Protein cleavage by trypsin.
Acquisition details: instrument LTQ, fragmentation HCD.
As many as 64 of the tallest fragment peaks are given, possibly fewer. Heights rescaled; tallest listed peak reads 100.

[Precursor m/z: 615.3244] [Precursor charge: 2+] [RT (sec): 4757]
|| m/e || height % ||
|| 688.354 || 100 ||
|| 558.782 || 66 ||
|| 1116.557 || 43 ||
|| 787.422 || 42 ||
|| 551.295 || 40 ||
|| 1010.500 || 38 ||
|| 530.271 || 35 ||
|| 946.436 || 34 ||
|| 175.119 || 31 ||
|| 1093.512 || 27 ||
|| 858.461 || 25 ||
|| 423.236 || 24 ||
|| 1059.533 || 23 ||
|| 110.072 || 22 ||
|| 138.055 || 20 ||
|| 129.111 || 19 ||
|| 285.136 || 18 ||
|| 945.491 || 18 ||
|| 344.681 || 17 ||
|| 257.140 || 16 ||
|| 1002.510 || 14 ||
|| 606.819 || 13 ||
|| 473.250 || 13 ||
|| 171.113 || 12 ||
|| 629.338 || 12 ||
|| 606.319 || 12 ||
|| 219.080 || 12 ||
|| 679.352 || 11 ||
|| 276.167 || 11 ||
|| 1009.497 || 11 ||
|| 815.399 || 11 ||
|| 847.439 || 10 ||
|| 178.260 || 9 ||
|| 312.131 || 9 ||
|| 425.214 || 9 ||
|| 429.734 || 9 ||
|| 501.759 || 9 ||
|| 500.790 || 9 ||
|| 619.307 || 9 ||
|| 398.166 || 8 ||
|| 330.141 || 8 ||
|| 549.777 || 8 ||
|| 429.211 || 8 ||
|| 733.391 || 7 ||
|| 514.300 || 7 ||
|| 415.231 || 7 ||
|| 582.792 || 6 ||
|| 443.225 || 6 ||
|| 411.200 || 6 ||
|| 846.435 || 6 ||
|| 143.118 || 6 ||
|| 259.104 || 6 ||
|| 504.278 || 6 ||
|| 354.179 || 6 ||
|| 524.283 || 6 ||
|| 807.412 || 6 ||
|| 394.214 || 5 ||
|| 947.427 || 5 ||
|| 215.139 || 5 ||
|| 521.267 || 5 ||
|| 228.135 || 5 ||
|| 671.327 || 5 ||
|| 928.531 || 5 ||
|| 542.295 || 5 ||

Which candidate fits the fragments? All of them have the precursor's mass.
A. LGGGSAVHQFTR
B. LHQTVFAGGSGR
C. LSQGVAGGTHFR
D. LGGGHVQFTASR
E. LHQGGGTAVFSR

LGGGSAVHQFTR, choice A. A count of matched b and y ions gives 23 for A, 3 for B, 3 for C, 11 for D and 3 for E.

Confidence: 99%
Interpreted peaks: [(175.119, "y1"), (276.167, "y2"), (423.236, "y3"), (551.295, "y4"), (688.354, "y5"), (787.422, "y6"), (394.214, "y6^2"), (858.461, "y7"), (429.734, "y7^2"), (945.491, "y8"), (473.250, "y8^2"), (1002.510, "y9"), (501.759, "y9^2"), (1059.533, "y10"), (530.271, "y10^2"), (1116.557, "y11"), (558.782, "y11^2"), (171.113, "b2"), (228.135, "b3"), (443.225, "b6"), (542.295, "b7"), (679.352, "b8"), (807.412, "b9"), (671.327, "y5-NH3"), (521.267, "y10-H2O^2"), (549.777, "y11-H2O^2"), (354.179, "b5-H2O"), (425.214, "b6-H2O"), (524.283, "b7-H2O"), (143.118, "a2"), (415.231, "a6"), (514.300, "a7"), (606.319, "precursor-H2O^2"), (259.104, "GGGS internal"), (110.072, "immonium H"), (606.819, "precursor-H2O^2 iso1")]